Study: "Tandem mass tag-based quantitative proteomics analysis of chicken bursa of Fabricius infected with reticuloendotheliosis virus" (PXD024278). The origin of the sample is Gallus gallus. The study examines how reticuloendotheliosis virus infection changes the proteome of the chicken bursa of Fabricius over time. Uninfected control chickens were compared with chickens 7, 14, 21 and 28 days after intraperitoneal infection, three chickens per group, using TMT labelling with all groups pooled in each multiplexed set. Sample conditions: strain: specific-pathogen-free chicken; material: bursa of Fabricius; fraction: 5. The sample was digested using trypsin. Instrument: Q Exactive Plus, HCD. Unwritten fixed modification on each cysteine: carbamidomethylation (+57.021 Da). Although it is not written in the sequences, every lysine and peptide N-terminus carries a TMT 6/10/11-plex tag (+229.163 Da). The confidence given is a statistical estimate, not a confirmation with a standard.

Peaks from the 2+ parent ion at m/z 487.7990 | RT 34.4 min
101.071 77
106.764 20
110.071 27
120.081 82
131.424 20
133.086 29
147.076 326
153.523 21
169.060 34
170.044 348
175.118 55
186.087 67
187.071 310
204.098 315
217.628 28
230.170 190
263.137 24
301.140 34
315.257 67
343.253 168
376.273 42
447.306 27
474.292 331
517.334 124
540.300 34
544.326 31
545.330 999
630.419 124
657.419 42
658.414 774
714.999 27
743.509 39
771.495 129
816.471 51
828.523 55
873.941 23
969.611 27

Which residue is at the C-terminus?
Glutamine (Q).

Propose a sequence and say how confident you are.
LMALLGQ (almost certain, 99%)

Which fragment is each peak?
101.071 is imm Q, 147.076 is y1, 186.087 is y2-H2O, 187.071 is y2-NH3, 204.098 is y2, 230.170 is cleaved tag, 315.257 is a1, 343.253 is b1, 474.292 is b2, 517.334 is a3, 545.330 is b3, 630.419 is a4, 658.414 is b4, 771.495 is b5, 828.523 is b6

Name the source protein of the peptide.
WD40 repeat-containing protein SMU1 (SMU1, Q5ZME8), residues 161 to 167.

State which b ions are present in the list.
b1, b2, b3, b4, b5 and b6.

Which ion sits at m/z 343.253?
mz=343.253; ion=b1; description=the first residue (L), charge 1+